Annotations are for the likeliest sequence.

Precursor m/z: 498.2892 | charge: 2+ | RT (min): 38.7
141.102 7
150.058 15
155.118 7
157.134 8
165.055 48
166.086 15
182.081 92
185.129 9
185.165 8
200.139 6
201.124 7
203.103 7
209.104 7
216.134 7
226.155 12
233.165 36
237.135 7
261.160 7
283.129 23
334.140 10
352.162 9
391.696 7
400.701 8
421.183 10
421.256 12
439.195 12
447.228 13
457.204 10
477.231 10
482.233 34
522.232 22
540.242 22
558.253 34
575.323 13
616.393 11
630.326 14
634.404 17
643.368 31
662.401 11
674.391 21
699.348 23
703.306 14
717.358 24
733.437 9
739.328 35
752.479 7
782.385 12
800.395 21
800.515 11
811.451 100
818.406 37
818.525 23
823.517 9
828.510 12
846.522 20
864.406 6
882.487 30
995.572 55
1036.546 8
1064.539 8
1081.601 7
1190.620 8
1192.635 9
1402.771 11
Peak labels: y1 +M (150.06) | y4 +PSI (447.23) | y5 +K (575.32) | y6 +V (674.39) | y7 +H (811.45) | y8 +A (882.49) | b2 +IA (185.13) | b4 +HV (421.26) | b7 +KPS (733.44) | b8 +I (846.52) | b8-H2O (828.51) | a2 (157.13) | a8 (818.53) | precursor (995.57)
Putative peptide: IAHVKPSIM
Certainty: 99%
Modified residues: none
Molecular formula: C45H78N12O11S
Precursor mass error: +0.5 ppm
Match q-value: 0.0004
Protein match: Zinc finger and BTB domain-containing protein 2 (ZBTB2, Q8N680)
Observed mass: 994.564 Da

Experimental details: Species listed for the study: Homo sapiens and Human immunodeficiency virus 1. Recorded for this sample: strain: CD4.221-C*12:02; material: B lymphoblastoid cells; treatment: HIV-1 NL4-3 PolV472A infection; genotype: virus Pol V472A mutant; time: 3 days post infection; extract: HLA class I peptides (W6/32 immunoprecipitation); fraction: even fraction pool. Digestion protocol: none (no protease). Data acquired on Q Exactive HF.